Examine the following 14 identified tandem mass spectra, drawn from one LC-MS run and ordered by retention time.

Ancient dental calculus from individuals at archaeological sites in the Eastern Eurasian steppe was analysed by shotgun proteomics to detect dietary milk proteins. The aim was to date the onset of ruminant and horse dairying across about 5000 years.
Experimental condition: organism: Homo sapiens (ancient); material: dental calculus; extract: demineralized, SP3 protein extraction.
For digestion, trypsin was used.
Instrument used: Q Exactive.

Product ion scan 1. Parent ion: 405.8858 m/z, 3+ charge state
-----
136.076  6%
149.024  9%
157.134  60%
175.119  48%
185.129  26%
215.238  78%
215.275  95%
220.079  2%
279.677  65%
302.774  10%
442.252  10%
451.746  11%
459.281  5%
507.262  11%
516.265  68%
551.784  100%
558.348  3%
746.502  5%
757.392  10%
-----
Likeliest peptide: LAEQTDVAGRR
ID confidence: near certain
PTMs: none
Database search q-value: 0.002
Observed mass: 1214.636 Da
Residues whose order the peaks leave open: Q4-D6, A8-R10
Interpreted peaks: y1 = 175.119 | y4 = 459.281 | y5 = 558.348 | y5^2 = 279.677 | y8^2 = 451.746 | y9^2 = 516.265 | y10^2 = 551.784 | b2 = 185.129 | y4-NH3 = 442.252 | y7-NH3 = 757.392 | y9-H2O^2 = 507.262 | a2 = 157.134

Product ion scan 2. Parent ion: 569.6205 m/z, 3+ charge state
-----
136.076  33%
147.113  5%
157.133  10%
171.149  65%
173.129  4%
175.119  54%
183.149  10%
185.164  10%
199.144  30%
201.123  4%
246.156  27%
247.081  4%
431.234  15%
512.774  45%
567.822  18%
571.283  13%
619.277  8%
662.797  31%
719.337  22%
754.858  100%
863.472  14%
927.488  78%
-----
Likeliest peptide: VVALSGGYEREDANAR
ID confidence: very likely
PTMs: none
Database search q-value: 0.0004
Observed mass: 1705.840 Da
Residues whose order the peaks leave open: G6-D12, A13-N14
Interpreted peaks: y1 = 175.119 | y2 = 246.156 | y4 = 431.234 | y11^2 = 619.277 | y12^2 = 662.797 | y13^2 = 719.337 | y14^2 = 754.858 | b2 = 199.144 | a2 = 171.149 | int. LS-CO = 173.129 | int. LS = 201.123 | imm(Y) = 136.076

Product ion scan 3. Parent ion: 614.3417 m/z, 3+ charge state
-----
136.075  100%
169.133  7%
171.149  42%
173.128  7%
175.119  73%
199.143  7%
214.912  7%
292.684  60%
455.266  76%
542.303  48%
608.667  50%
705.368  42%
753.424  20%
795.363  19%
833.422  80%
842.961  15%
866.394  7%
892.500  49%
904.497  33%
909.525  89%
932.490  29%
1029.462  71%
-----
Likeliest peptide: RVGGATYQVPVEVRPGR
ID confidence: very likely
PTMs: none
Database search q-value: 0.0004
Observed mass: 1840.003 Da
Residues whose order the peaks leave open: V2-T6, P10-E12, V13-G16
Interpreted peaks: y1 = 175.119 | y5^2 = 292.684 | y8 = 909.525 | y8^2 = 455.266 | y16^2 = 842.961 | b6 = 542.303 | b7 = 705.368 | b8 = 833.422 | b9 = 932.490 | y8-NH3 = 892.500 | a9 = 904.497 | p-NH3^3 = 608.667 | imm(Y) = 136.075

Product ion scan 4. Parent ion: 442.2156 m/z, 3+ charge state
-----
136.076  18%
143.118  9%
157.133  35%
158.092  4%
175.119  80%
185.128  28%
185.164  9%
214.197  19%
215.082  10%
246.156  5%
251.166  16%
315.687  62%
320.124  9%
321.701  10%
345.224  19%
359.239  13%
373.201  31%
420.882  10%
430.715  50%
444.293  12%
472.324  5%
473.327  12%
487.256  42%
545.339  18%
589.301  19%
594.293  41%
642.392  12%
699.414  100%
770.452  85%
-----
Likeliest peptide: M(+15.99)GFIDDEGLRR
ID confidence: near certain
PTMs: oxidation on M1
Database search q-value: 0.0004
Observed mass: 1323.625 Da
Residues whose order the peaks leave open: G2-F3, G8-R10
Interpreted peaks: y1 = 175.119 | y4^2 = 251.166 | y5^2 = 315.687 | y6^2 = 373.201 | y7^2 = 430.715 | y8^2 = 487.256 | y10^2 = 589.301 | y1-NH3 = 158.092 | p-CH4SO^3 = 420.882

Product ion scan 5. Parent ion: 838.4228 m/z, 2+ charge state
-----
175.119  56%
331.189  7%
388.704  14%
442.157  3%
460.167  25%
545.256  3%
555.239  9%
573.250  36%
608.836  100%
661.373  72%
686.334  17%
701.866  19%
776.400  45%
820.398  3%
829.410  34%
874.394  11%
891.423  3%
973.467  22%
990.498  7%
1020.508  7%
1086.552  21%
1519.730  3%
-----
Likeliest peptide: GSEADIIVDDSGVSRR
ID confidence: very likely
PTMs: none
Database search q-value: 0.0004
Observed mass: 1674.831 Da
Residues whose order the peaks leave open: G1-E3, A4-D5, S11-R15
Interpreted peaks: y1 = 175.119 | y6 = 661.373 | y7 = 776.400 | y8 = 891.423 | y9 = 990.498 | y11^2 = 608.836 | y13^2 = 701.866 | b5 = 460.167 | b6 = 573.250 | b7 = 686.334 | y8-NH3 = 874.394 | y9-NH3 = 973.467 | y10-NH3 = 1086.552 | b5-H2O = 442.157 | b6-H2O = 555.239 | a6 = 545.256 | p-H2O^2 = 829.410

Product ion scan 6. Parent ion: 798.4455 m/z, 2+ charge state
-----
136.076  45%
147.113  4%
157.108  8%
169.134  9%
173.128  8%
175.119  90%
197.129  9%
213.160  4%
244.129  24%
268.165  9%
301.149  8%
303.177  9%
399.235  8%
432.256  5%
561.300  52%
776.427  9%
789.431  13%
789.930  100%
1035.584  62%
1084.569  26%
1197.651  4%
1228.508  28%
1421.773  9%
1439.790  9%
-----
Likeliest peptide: RLELPLTPDEKER
ID confidence: near certain
PTMs: none
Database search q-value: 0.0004
Observed mass: 1594.876 Da
Residues whose order the peaks leave open: R1-E3, P5-D9, K11-E12
Interpreted peaks: y1 = 175.119 | y3 = 432.256 | y4 = 561.300 | y9 = 1084.569 | y10 = 1197.651 | b3 = 399.235 | b9 = 1035.584 | b12 = 1421.773 | y1-H2O = 157.108 | p-H2O^2 = 789.431 | p-NH3^2 = 789.930

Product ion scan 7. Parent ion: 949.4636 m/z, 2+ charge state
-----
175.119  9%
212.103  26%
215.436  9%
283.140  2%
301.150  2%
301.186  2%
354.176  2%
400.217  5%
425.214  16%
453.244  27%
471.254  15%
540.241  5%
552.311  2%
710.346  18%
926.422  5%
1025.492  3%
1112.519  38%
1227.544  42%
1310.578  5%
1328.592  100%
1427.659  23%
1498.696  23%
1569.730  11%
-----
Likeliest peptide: GTAVAAVTDSVTDAVDYSR
ID confidence: near certain
PTMs: none
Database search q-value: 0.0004
Observed mass: 1896.913 Da
Residues whose order the peaks leave open: G1-V4, T12-D13, A14-V15, Y17-S18
Interpreted peaks: y1 = 175.119 | y3 = 425.214 | y4 = 540.241 | y6 = 710.346 | y8 = 926.422 | y9 = 1025.492 | y10 = 1112.519 | y11 = 1227.544 | y12 = 1328.592 | y13 = 1427.659 | y14 = 1498.696 | y15 = 1569.730 | b5 = 400.217 | b6 = 471.254 | y12-H2O = 1310.578 | b3-H2O = 212.103 | b6-H2O = 453.244 | b7-H2O = 552.311

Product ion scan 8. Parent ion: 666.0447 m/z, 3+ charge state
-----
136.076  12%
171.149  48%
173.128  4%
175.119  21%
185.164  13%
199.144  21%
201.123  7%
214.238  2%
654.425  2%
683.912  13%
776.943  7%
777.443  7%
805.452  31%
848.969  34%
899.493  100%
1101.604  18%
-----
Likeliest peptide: VVTSGGESIELNRPLLVGR
ID confidence: very likely
PTMs: none
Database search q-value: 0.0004
Observed mass: 1995.112 Da
Residues whose order the peaks leave open: G6-E7, S8-R13, P14-G18
Interpreted peaks: y1 = 175.119 | y6 = 654.425 | y12^2 = 683.912 | y14^2 = 776.943 | y15^2 = 805.452 | y16^2 = 848.969 | y17^2 = 899.493 | b2 = 199.144 | a2 = 171.149 | int. VT-CO = 173.128 | int. VT = 201.123 | y14^2 13C = 777.443

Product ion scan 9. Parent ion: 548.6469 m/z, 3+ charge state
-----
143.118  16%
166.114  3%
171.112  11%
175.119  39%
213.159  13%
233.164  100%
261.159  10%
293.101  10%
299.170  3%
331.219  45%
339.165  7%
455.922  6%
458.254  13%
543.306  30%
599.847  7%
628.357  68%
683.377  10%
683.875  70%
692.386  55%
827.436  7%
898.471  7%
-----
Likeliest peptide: FIQGLGLAGVEIDRR
ID confidence: near certain
PTMs: none
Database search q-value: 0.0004
Observed mass: 1642.919 Da
Residues whose order the peaks leave open: F1-I2, G6-L7, A8-D13
Interpreted peaks: y1 = 175.119 | y2 = 331.219 | y2^2 = 166.114 | y8^2 = 458.254 | y10^2 = 543.306 | y11^2 = 599.847 | y12^2 = 628.357 | y13^2 = 692.386 | b2 = 261.159 | y7-NH3 = 827.436 | y8-NH3 = 898.471 | y13-H2O^2 = 683.377 | y13-NH3^2 = 683.875 | a2 = 233.164 | int. GL-CO = 143.118 | int. GL = 171.112 | int. IQG = 299.170

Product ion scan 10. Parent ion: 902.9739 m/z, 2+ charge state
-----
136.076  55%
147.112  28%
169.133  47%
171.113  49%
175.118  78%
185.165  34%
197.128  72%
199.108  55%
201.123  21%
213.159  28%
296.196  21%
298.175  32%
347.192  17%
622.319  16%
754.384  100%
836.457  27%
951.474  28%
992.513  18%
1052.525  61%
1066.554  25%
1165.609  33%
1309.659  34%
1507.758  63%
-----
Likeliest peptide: VPTPTGSLTDLTFQAEK
ID confidence: near certain
PTMs: none
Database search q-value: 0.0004
Observed mass: 1803.933 Da
Residues whose order the peaks leave open: V1-P2, P4-T5, G6-S7, L11-T12, F13-Q14, A15-E16
Interpreted peaks: y1 = 147.112 | y3 = 347.192 | y5 = 622.319 | y7 = 836.457 | y8 = 951.474 | y9 = 1052.525 | y10 = 1165.609 | y12 = 1309.659 | y14 = 1507.758 | y14^2 = 754.384 | b2 = 197.128 | b3 = 298.175 | a2 = 169.133 | int. PT-CO = 171.113 | int. PT = 199.108 | int. SL = 201.123

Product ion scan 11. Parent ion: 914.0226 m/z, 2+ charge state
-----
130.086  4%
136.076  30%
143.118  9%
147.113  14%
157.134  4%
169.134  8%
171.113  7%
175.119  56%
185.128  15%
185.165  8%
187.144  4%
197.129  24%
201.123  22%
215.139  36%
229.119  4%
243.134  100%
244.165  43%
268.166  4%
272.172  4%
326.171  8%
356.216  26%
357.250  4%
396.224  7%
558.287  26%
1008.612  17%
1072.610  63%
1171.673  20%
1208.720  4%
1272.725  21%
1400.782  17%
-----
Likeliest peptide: LELAGATVGIM(+15.99)EKILPR
ID confidence: near certain
PTMs: oxidation on M11
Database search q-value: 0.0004
Observed mass: 1826.031 Da
Residues whose order the peaks leave open: L1-E2, G5-A6, G9-L15
Interpreted peaks: y1 = 175.119 | y2 = 272.172 | y9 = 1072.610 | y10 = 1171.673 | y11 = 1272.725 | y13 = 1400.782 | b2 = 243.134 | b3 = 356.216 | y9-CH4SO = 1008.612 | a2 = 215.139 | int. GI-CO = 143.118 | int. LA-CO = 157.134 | int. GI = 171.113 | int. LA = 185.128 | int. TV = 201.123

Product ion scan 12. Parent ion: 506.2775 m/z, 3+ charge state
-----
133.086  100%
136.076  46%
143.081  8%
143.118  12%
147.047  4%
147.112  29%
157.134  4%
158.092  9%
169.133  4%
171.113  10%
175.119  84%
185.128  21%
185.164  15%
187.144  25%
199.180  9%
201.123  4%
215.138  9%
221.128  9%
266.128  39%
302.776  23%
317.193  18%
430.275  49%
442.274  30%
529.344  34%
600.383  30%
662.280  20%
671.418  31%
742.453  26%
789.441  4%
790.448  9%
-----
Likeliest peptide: DSM(+15.99)AAIGLAAAVIAAR
ID confidence: near certain
PTMs: oxidation on M3
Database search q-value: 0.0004
Observed mass: 1515.811 Da
Residues whose order the peaks leave open: D1-G7
Interpreted peaks: y1 = 175.119 | y3 = 317.193 | y4 = 430.275 | y5 = 529.344 | y6 = 600.383 | y7 = 671.418 | y8 = 742.453 | b7 = 662.280 | y1-NH3 = 158.092 | int. AA = 143.081 | int. IG-CO = 143.118 | int. AI-CO = 157.134 | int. IG = 171.113 | int. AI = 185.128

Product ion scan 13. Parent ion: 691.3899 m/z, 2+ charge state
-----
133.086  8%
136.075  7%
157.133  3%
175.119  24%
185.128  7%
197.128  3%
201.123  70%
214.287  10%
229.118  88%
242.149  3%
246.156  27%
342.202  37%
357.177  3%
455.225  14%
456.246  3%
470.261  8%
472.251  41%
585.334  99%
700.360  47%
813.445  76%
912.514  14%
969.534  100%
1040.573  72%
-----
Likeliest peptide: DLLAGVLDIPEAR
ID confidence: near certain
PTMs: none
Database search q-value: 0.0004
Observed mass: 1380.765 Da
Residues whose order the peaks leave open: D1-L2, P10-E11
Interpreted peaks: y1 = 175.119 | y2 = 246.156 | y4 = 472.251 | y5 = 585.334 | y6 = 700.360 | y7 = 813.445 | y8 = 912.514 | y9 = 969.534 | y10 = 1040.573 | b2 = 229.118 | b3 = 342.202 | b5 = 470.261 | y4-NH3 = 455.225 | a2 = 201.123 | int. LA-CO = 157.133 | int. LA = 185.128 | int. LAG = 242.149

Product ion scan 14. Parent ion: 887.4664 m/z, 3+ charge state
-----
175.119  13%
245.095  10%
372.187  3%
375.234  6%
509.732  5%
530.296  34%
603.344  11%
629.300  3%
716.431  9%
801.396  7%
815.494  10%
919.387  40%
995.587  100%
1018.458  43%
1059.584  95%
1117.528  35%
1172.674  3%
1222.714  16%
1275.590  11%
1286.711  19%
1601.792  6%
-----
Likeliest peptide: FAAGRDDADVVTGVNLPM(+15.99)VIEVLSR
ID confidence: near certain
PTMs: oxidation on M18
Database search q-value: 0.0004
Observed mass: 2659.377 Da
Residues whose order the peaks leave open: F1-D9, T12-G13, P17-M18, E21-V22, L23-S24
Interpreted peaks: y1 = 175.119 | y3 = 375.234 | y5 = 603.344 | y6 = 716.431 | y7 = 815.494 | y9 = 1059.584 | y9^2 = 530.296 | y10 = 1172.674 | y11 = 1286.711 | b9 = 919.387 | b10 = 1018.458 | b10^2 = 509.732 | b11 = 1117.528 | b13 = 1275.590 | b16 = 1601.792 | b16^2 = 801.396 | y9-CH4SO = 995.587 | y11-CH4SO = 1222.714 | b13-H2O^2 = 629.300 | int. PM(+15.99) = 245.095 | int. TGVN = 372.187